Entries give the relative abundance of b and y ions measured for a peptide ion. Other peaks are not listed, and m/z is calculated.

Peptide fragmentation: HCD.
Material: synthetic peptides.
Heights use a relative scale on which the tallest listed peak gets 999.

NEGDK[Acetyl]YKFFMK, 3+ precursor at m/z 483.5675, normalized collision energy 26
147.113 150 y1
244.093 90 b2
278.153 80 y2
350.696 60 y5++
425.222 90 y3
432.228 110 y6++
517.281 210 y7++
572.290 200 y4
574.794 210 y8++
603.305 999 y9++
667.826 190 y10++
700.385 50 y5
863.448 50 y6

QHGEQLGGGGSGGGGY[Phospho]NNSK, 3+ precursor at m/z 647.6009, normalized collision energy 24
147.113 40 y1
234.145 90 y2
266.125 20 b2
347.169 10 b6++
348.188 50 y3
375.680 30 b7++
381.645 90 y6++
404.191 90 b8++
410.155 400 y7++
432.702 150 b9++
438.666 589 y8++
461.212 290 b10++
462.231 150 y4
467.177 999 y9++
504.728 370 b11++
510.693 539 y10++
533.239 210 b12++
539.203 260 y11++
561.750 310 b13++
567.714 210 y12++
580.247 210 b5
590.260 150 b14++
596.225 210 y13++
618.771 50 b15++
624.736 410 y14++
681.278 150 y15++
693.331 370 b6
705.260 160 y5
740.286 30 b16++
750.353 200 b7
762.282 390 y6
807.374 150 b8
819.303 699 y7
864.396 190 b9
876.325 739 y8
921.417 260 b10
933.346 999 y9
1008.449 240 b11
1020.378 160 y10
1065.471 110 b12
1077.400 70 y11
1122.492 60 b13
1134.421 20 y12
1191.443 60 y13
1248.464 70 y14

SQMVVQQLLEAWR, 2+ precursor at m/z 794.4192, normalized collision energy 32
175.119 140 y1
216.098 999 b2
347.138 649 b3
361.198 110 y2
432.235 200 y3
446.207 270 b4
545.275 60 b5
561.278 220 y4
673.334 20 b6
674.362 240 y5
787.446 230 y6
801.392 20 b7
914.476 30 b8
915.505 300 y7
1043.563 639 y8
1142.632 779 y9
1241.700 300 y10
1372.741 250 y11

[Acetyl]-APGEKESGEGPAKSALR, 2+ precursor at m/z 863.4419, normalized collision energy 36
175.119 350 y1
211.108 50 b2
268.129 50 b3
288.203 60 y2
359.240 100 y3
397.172 20 b4
400.243 30 y8++
446.272 280 y4
493.275 30 y10++
536.791 50 y11++
574.367 120 y5
601.312 80 y12++
645.404 20 y6
654.309 70 b6
665.360 260 y13++
729.881 50 y14++
741.341 20 b7
742.457 230 y7
758.392 110 y15++
799.478 659 y8
806.918 999 y16++
928.521 140 y9
985.543 450 y10
1072.575 879 y11
1201.617 609 y12
1329.712 190 y13
1438.681 20 b15
1458.755 30 y14
1515.776 100 y15

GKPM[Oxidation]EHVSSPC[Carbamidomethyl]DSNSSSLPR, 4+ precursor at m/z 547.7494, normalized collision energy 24
136.589 10 y2++
175.119 40 y1
186.124 210 b2
193.132 20 y3++
236.648 20 y4++
272.172 360 y2
280.164 60 y5++
323.680 60 y6++
348.660 40 b6++
356.171 20 b10+++
380.701 60 y7++
385.256 220 y3
398.195 80 b7++
409.515 40 b11+++
424.217 20 y8++
430.212 10 b4
441.711 70 b8++
447.857 130 b12+++
472.288 999 y4
476.868 170 b13+++
485.227 230 b9++
514.882 30 b14+++
533.753 90 b10++
543.893 480 b15+++
559.320 939 y5
610.272 50 y11++
613.768 370 b11++
646.352 759 y6
653.788 20 y12++
668.291 40 y18+++
671.282 969 b12++
696.313 50 b6
697.304 30 y13++
714.798 559 b13++
760.395 280 y7
771.819 430 b14++
795.382 30 b7
815.335 100 b15++
847.427 50 y8
858.851 20 b16++
882.414 40 b8
902.367 30 b17++
962.454 40 y9
969.446 80 b9

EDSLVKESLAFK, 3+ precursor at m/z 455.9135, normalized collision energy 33
147.113 779 y1
183.113 70 y3++
239.655 30 y4++
245.077 70 b2
294.181 789 y2
332.109 20 b3
365.218 869 y3
401.203 100 b7++
411.740 729 y7++
461.274 529 y8++
478.302 290 y4
517.816 150 y9++
561.332 310 y10++
565.334 549 y5
618.845 130 y11++
694.377 999 y6
801.399 20 b7
822.472 539 y7
921.540 150 y8

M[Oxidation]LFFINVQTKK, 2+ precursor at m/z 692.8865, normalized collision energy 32
147.113 213 y1
261.127 802 b2
275.208 98 y2
376.255 229 y3
408.195 982 b3
504.314 147 y4
555.264 82 b4
562.827 229 y9++
603.382 98 y5
717.425 475 y6
830.509 590 y7
977.578 868 y8
1124.646 999 y9
1237.730 65 y10

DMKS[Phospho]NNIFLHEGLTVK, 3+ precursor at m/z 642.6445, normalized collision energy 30
147.113 679 y1
246.181 260 y2
375.170 410 b3
392.222 559 y7++
517.334 270 y5
522.298 230 y9++
646.377 599 y6
770.254 170 b6
776.382 420 y13++
783.436 999 y7
883.338 180 b7
896.520 549 y8
1043.588 629 y9

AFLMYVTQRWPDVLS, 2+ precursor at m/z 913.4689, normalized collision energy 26
106.050 20 y1
219.113 330 b2
219.134 160 y2
332.197 929 b3
463.237 290 b4
530.282 739 y5
555.792 180 b9++
626.301 310 b5
648.832 120 b10++
697.358 150 b11++
716.361 390 y6
725.369 260 b6
754.871 350 b12++
804.406 410 b13++
826.417 60 b7
872.462 390 y7
1000.521 210 y8
1101.569 879 y9
1110.576 639 b9
1200.637 589 y10
1296.656 999 b10
1363.700 420 y11
1494.741 150 y12
1508.735 100 b12
1607.825 160 y13